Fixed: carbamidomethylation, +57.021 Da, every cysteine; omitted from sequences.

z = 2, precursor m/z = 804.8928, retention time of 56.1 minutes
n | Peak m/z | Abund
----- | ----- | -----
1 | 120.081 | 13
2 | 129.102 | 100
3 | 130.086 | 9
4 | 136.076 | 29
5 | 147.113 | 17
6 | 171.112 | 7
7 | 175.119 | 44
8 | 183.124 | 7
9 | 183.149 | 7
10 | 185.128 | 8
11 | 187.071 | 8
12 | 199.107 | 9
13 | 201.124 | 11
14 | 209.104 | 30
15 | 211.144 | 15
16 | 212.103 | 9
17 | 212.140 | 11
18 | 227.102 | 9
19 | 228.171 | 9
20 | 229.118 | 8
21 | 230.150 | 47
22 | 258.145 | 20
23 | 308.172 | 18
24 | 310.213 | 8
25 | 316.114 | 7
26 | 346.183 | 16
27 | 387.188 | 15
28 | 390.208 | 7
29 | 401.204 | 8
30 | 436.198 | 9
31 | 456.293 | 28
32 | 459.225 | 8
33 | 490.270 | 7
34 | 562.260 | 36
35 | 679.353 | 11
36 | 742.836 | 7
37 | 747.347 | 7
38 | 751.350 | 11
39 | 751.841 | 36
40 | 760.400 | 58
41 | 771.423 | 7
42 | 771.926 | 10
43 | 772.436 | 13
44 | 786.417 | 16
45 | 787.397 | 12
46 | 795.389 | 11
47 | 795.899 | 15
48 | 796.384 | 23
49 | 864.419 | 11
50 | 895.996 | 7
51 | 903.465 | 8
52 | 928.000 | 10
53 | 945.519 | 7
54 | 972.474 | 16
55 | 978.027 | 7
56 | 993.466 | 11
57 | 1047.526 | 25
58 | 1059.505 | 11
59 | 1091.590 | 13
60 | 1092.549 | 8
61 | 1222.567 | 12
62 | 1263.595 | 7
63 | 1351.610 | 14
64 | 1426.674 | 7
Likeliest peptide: [Delta:H(2)C(2)]-RGPGLYYVDSEGNR
Estimated probability: 0.30
Measured neutral mass: 1607.771 Da
Interpreted peaks: Imm-Y = 136.076, y1 = 175.119, b1 = 183.124, int(GPG) = 212.103, y3 = 346.183, b5-NH3 = 490.270, y5 = 562.260, parent-H2O^2 = 795.899, parent-NH3^2 = 796.384, b9 = 1047.526, b11 = 1263.595, y12-H2O = 1351.610, y13 = 1426.674

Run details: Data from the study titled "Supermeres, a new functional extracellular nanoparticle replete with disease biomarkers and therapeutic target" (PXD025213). The sample originates from Homo sapiens. The digest was prepared with trypsin. Instrument: Q Exactive Plus (fragmentation by HCD).